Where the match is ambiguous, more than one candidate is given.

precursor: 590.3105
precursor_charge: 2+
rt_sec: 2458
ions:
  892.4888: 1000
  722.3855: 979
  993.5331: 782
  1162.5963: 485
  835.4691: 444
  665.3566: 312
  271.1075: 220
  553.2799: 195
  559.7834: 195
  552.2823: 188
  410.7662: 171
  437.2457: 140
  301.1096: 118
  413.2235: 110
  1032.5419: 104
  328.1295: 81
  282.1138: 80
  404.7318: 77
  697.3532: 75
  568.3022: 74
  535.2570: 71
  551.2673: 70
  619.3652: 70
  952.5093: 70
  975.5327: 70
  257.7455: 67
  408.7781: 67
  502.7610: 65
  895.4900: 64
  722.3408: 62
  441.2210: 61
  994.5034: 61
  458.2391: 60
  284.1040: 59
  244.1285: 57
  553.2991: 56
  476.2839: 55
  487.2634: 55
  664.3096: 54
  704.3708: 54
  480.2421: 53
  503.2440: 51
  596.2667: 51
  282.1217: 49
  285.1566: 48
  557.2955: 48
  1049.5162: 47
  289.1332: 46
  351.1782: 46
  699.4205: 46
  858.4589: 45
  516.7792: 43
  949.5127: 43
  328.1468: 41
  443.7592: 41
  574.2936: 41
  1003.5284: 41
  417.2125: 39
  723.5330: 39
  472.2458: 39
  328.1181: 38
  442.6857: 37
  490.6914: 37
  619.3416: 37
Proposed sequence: WTGLGLDYVR
Reliability: almost certain, 99%
PTMs: none
Molecular formula: C55H82N14O15
Precursor error: -1.7 ppm
Share of listed intensity explained: 50%
Bond coverage: 7 of 9
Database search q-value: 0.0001
From protein: Cell shape-determining protein MreC (mreC, B8H610)
Taxon: Caulobacter vibrioides
Measured neutral mass: 1178.606 Da
Residues whose order the peaks leave open: Y8-R10
Annotation: 437.2457 y3, 552.2823 y4, 665.3566 y5, 722.3855 y6, 835.4691 y7, 892.4888 y8, 993.5331 y9, 458.2391 b4, 535.2570 y4-17, 704.3708 y6-18, 975.5327 y9-18

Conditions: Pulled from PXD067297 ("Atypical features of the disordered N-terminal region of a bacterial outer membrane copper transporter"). The biological source of the sample is Caulobacter vibrioides NA1000. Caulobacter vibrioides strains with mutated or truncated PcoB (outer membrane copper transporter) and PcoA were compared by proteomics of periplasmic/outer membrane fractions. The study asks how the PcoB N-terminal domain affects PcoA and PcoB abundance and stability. Sample conditions: strain: NA1000; medium: PYE. Proteolysis: trypsin. Source instrument: timsTOF Pro.